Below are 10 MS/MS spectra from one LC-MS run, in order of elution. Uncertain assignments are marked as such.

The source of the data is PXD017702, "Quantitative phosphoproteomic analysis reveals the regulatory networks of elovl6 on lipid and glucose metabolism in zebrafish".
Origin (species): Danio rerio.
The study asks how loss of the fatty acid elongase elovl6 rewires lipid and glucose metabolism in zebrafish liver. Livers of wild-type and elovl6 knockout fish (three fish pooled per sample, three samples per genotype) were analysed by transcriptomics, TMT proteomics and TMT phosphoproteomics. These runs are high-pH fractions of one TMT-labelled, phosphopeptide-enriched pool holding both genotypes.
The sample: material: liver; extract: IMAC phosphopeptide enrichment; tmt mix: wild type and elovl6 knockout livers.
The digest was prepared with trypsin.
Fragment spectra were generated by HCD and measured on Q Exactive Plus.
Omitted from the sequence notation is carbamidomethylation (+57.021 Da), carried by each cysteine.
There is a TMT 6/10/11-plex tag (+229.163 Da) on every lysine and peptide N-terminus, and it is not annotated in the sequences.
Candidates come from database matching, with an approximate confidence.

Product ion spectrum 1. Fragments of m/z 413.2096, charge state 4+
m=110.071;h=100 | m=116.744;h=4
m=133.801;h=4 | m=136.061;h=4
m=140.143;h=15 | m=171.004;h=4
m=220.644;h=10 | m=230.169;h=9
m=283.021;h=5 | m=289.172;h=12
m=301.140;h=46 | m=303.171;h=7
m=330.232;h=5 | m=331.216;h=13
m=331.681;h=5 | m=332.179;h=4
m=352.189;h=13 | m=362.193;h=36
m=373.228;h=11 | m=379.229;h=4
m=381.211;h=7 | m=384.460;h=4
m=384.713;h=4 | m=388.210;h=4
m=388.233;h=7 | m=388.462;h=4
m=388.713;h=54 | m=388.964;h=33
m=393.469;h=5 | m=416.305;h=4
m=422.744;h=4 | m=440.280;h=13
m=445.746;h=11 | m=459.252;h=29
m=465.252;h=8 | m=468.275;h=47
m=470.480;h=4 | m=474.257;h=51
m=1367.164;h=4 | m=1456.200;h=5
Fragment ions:
- 331.216: b1
- 468.275: b2
- 303.171: b3 2+
- 331.681: b4 2+
- 388.233: y5-H3PO4 2+
- 445.746: y6-H3PO4 2+
- 474.257: y7-H3PO4 2+
- 440.280: a2
- 388.713: prec-H3PO4 4+
- 110.071: immonium H
- 230.169: intact tag
- 388.964: prec-H3PO4 4+ 13C
Match: THHGDS(+79.97)KSSR
Estimated confidence: very low
Competing matches: THHGDSKS(+79.97)SR (very low); THHGDSKSS(+79.97)R (very low)
The fragments leave the site open.

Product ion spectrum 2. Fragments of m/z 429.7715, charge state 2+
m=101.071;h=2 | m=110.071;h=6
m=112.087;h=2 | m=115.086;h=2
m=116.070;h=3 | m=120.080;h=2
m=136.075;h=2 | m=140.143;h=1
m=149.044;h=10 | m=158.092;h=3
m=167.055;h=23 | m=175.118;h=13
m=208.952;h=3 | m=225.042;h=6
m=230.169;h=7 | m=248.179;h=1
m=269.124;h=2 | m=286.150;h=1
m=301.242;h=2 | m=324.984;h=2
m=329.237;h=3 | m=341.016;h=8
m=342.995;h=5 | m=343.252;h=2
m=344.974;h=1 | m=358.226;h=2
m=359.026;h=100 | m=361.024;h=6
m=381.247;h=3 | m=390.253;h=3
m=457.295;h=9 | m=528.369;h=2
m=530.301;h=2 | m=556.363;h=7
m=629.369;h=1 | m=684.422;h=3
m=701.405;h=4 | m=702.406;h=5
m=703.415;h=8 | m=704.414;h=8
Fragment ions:
- 175.118: y1
- 457.295: b3
- 556.363: b4
- 684.422: b6
- 158.092: y1-NH3
- 286.150: y3-NH3
- 528.369: a4
- 112.087: immonium R-NH3
- 230.169: intact tag
Match: AVGVAGR
Estimated confidence: very low
Competing matches: none in contention

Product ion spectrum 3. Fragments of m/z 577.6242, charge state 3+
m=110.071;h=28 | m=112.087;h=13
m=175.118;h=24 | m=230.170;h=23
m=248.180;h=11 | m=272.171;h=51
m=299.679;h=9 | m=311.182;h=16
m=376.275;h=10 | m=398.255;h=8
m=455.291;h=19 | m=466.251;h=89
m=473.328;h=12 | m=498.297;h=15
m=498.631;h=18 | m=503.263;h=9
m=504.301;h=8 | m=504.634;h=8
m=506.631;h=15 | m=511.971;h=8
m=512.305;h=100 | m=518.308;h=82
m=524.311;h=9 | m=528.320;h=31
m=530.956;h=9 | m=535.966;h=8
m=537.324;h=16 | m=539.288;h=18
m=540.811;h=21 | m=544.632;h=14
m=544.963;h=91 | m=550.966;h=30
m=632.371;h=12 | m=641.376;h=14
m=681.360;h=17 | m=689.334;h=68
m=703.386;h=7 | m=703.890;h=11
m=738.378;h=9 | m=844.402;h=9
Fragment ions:
- 175.118: y1
- 272.171: y2
- 398.255: y5-H3PO4 2+
- 540.811: y8-H3PO4 2+
- 455.291: b2-H3PO4
- 689.334: b4-H2O
- 681.360: b8-H3PO4 2+
- 544.963: prec-H3PO4 3+
- 112.087: immonium R-NH3
- 230.170: intact tag
Match: RS(+79.97)PGMPKS(+79.97)PR
Estimated confidence: moderate
Competing matches: none in contention

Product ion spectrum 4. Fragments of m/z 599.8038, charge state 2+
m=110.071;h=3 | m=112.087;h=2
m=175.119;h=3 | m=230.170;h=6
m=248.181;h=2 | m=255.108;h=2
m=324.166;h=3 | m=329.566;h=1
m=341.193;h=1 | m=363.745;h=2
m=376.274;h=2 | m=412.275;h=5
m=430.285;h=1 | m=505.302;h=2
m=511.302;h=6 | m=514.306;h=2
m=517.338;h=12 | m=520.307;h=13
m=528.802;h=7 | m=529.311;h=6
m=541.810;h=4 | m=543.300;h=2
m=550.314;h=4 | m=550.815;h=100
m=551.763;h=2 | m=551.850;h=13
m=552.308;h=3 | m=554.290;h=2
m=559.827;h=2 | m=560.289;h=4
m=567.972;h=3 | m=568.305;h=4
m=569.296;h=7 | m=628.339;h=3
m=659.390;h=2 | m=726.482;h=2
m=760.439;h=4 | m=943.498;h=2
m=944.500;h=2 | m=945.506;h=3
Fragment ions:
- 175.119: y1
- 430.285: b2
- 659.390: b4
- 760.439: b5
- 341.193: y3-H3PO4
- 412.275: b2-H2O
- 550.815: prec-H3PO4 2+
- 112.087: immonium R-NH3
- 230.170: intact tag
Match: SLTQTPS(+79.97)R
Estimated confidence: low
Competing matches: none in contention

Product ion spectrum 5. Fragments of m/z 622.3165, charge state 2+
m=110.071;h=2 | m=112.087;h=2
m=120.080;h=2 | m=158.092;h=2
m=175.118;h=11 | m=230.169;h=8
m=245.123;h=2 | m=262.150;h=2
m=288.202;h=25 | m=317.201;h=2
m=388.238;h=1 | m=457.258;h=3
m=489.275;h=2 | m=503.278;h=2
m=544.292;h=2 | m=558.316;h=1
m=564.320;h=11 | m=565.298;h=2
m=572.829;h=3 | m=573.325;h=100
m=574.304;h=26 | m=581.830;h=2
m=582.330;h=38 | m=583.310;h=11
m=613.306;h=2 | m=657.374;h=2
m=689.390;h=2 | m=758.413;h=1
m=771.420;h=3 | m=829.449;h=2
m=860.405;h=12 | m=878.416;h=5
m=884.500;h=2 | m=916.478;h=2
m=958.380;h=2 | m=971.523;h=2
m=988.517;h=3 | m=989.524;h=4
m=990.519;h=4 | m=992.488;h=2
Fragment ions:
- 175.118: y1
- 262.150: y2
- 489.275: y4
- 689.390: y6
- 317.201: b1
- 388.238: b2
- 158.092: y1-NH3
- 245.123: y2-NH3
- 758.413: y7-H3PO4
- 829.449: y8-H3PO4
- 457.258: b3-H3PO4
- 544.292: b4-H3PO4
- 657.374: b5-H3PO4
- 771.420: b6-H3PO4
- 884.500: b7-H3PO4
- 971.523: b8-H3PO4
- 573.325: prec-H3PO4 2+
- 613.306: prec-H2O 2+
- 112.087: immonium R-NH3
- 230.169: intact tag
Match: SAS(+79.97)SINLSR
Estimated confidence: very high
Competing matches: none in contention
Elemental formula: C45[13C]4H88N14[15N]O20P | Matched intensity: 49% | Taxon: Danio rerio

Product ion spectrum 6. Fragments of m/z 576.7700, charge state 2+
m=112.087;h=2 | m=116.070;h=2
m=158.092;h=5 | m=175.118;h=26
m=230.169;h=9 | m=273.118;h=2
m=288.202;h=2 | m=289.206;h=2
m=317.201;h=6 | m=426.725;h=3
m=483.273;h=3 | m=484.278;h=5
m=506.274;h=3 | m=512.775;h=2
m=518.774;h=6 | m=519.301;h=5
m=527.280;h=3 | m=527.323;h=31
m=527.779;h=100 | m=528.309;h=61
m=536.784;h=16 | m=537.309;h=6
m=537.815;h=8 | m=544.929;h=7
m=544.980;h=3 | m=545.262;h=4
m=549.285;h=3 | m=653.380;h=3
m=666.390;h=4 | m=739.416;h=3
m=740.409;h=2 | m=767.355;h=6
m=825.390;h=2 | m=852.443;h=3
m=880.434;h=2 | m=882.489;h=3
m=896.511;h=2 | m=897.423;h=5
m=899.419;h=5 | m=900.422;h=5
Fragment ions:
- 175.118: y1
- 288.202: y2
- 506.274: y4
- 317.201: b1
- 158.092: y1-NH3
- 549.285: b3-H3PO4
- 767.355: b5-H3PO4
- 880.434: b6-H3PO4
- 289.206: a1
- 527.779: prec-H3PO4 2+
- 112.087: immonium R-NH3
- 230.169: intact tag
Match: SYS(+79.97)MSLR
Estimated confidence: moderate
Competing matches: none in contention

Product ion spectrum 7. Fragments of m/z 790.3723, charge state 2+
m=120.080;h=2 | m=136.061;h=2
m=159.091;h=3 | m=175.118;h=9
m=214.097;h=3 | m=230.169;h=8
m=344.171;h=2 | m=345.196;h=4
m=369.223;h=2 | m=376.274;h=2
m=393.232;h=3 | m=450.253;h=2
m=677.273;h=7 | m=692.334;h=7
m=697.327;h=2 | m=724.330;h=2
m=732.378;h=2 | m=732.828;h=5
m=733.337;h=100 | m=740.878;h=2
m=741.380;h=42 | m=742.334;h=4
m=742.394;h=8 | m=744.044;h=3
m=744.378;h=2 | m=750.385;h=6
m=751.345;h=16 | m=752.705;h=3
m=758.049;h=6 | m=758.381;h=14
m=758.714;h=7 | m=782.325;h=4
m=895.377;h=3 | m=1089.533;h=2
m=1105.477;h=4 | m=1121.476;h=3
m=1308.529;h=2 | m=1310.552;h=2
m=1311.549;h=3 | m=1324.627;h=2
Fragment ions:
- 175.118: y1
- 393.232: b1
- 450.253: b2
- 1089.533: y10-H3PO4
- 741.380: prec-H3PO4 2+
- 120.080: immonium F
- 230.169: intact tag
Match: YGPLSEQS(+79.97)SFR
Estimated confidence: very low
Competing matches: YGPLS(+79.97)EQSSFR (very low); YGPLSEQSS(+79.97)FR (very low)
The fragments leave the site open.

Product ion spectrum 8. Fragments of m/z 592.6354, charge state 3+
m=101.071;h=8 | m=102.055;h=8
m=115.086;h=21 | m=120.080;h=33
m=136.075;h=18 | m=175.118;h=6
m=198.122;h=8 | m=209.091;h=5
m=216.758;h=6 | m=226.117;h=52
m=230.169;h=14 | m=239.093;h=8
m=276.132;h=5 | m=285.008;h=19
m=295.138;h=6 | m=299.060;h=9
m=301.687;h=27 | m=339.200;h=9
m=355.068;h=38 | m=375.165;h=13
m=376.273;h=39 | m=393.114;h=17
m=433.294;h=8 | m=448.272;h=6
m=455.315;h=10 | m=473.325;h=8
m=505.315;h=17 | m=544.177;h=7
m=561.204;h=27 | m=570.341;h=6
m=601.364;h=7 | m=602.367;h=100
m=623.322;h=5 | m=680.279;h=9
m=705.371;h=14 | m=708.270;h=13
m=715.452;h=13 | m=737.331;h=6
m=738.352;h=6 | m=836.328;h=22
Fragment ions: none
Match: unassigned

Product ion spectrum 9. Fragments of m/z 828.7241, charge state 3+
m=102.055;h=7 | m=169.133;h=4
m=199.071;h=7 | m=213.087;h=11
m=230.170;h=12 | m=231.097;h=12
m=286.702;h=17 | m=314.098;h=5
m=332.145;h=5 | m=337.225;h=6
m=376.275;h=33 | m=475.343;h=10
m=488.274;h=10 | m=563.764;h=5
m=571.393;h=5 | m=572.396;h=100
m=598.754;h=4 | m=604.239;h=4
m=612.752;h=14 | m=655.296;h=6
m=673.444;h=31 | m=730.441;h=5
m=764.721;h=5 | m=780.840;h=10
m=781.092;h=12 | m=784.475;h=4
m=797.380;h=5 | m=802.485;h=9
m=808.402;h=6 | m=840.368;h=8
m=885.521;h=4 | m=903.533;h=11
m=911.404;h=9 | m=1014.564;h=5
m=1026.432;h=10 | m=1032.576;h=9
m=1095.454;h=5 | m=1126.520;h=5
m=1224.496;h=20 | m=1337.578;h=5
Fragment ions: none
Match: unidentified

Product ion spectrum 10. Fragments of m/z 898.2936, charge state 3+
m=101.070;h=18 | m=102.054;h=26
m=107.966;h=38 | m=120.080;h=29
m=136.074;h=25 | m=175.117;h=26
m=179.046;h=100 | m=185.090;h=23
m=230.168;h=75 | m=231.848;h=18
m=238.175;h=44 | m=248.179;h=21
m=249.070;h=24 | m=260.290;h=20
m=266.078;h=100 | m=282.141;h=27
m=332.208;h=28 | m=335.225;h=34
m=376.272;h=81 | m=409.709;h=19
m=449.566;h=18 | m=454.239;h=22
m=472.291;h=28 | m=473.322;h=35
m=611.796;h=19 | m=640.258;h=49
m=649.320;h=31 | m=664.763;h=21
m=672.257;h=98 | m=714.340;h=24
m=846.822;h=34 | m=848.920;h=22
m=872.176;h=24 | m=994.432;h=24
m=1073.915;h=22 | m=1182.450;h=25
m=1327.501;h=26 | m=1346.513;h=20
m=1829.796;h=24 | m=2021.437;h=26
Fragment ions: none
Match: no peptide assigned